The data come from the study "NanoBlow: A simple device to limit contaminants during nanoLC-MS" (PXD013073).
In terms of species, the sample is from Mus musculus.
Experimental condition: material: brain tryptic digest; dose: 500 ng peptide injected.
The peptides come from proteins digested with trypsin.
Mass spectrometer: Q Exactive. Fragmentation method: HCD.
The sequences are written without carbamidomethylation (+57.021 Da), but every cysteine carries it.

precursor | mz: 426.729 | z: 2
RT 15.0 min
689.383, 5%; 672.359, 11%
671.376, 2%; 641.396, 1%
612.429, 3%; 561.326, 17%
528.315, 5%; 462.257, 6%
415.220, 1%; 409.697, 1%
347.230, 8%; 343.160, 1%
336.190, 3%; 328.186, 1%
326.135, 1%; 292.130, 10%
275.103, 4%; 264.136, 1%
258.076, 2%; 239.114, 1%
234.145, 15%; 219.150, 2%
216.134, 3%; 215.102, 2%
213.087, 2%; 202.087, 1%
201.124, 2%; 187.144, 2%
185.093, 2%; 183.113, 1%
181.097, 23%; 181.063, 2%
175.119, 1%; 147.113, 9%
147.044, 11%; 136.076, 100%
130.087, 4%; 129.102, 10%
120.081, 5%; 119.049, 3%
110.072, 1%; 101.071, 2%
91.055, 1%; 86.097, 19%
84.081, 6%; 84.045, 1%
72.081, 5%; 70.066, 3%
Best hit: YQVDLSK
Posterior probability: 99%
Other contenders: nothing close
Modifications: none
Calculated mass: 851.4389 Da
Cleavages seen: 6 of 6
Stretches of unproven order: none
What each peak is: 147.113 y1, 234.145 y2, 347.230 y3, 462.257 y4, 561.326 y5, 689.383 y6, 292.130 b2, 129.102 y1-H2O, 130.087 y1-NH3, 216.134 y2-H2O, 671.376 y6-H2O, 672.359 y6-NH3, 336.190 y6-H2O²⁺, 275.103 b2-NH3, 264.136 a2, 183.113 int LS-H2O, 201.124 int LS, 215.102 int VD, 328.186 int VDL, 343.160 int QVD, 415.220 int VDLS, 72.081 immonium V, 84.045 immonium Q-NH3, 84.081 immonium K-NH3, 86.097 immonium L/I, 101.071 immonium Q, 136.076 immonium Y